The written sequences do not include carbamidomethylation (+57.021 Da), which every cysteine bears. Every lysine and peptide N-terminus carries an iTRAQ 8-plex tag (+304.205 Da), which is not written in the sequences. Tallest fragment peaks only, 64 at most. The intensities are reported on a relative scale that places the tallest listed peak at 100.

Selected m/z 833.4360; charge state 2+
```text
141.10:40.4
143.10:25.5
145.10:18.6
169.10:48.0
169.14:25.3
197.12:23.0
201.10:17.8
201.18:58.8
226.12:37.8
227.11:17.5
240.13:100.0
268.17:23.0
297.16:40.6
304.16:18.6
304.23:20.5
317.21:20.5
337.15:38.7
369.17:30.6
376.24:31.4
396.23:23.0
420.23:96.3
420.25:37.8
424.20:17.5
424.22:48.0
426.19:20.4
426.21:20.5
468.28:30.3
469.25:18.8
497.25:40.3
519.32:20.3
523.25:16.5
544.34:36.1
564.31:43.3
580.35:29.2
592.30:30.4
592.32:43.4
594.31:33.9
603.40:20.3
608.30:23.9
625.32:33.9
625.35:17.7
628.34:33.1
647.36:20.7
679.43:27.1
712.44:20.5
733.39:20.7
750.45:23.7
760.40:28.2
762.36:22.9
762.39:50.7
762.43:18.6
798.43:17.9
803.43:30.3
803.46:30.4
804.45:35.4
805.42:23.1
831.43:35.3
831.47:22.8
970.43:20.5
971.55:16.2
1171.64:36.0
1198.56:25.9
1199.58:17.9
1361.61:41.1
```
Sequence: YEVTEDVYTSR (confidence 60%); alternatively something unlisted (confidence 40%)
Fragment matches: 625.32 y5; 468.28 b1; 1198.56 y10; 608.30 y5-NH3; 304.16 y5-H2O^2

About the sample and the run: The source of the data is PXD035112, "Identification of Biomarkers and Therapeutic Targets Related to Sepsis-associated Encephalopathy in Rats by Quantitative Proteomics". Taxonomy: Rattus norvegicus. Conditions of this sample: strain: Sprague-Dawley; material: whole brain tissue; time: 24 h after surgery; mixed groups: cecal ligation and puncture sepsis and sham surgery. For digestion, trypsin was used. Instrument = TripleTOF 5600.